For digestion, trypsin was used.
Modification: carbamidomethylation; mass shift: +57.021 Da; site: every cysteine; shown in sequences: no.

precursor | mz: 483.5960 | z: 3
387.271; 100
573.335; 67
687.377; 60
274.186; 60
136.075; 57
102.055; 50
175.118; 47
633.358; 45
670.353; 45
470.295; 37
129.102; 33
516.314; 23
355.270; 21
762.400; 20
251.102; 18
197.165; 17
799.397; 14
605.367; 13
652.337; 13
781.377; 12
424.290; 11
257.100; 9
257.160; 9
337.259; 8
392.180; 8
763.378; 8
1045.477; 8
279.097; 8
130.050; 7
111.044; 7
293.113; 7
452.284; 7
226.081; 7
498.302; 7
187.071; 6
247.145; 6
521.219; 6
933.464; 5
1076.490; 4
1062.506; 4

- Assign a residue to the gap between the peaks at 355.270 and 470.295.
  That is a gap of 115.025, so it matches aspartate (D) (residue mass 115.027).

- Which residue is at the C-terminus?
  That is arginine (R).

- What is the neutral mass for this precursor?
  From (m/z − 1.00728) × 3 we get 1447.766 Da.

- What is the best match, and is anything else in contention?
  #1 KILDYENGEIVR (confidence 0.99)

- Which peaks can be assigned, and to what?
  102.06 → imm(E)
136.08 → imm(Y)
175.12 → y1
187.07 → int(GE)
251.10 → int(DY-28)
257.16 → y2-17
274.19 → y2
279.10 → int(DY)
293.11 → int(YE)
337.26 → b3-18
355.27 → b3
387.27 → y3
392.18 → int(LDY)
452.28 → b4-18
470.30 → b4
498.30 → y4-18
516.31 → y4
521.22 → int(LDYE)
573.34 → y5
605.37 → a5
633.36 → b5
670.35 → y6-17
687.38 → y6
762.40 → b6
799.40 → y7-17
933.46 → b8
1045.48 → b9-17
1062.51 → b9
1076.49 → y9-18

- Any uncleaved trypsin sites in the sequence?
  Missed cleavage count: 1; located after K1.

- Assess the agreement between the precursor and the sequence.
  Referenced to the computed m/z of 483.5963, the error is -0.6 ppm.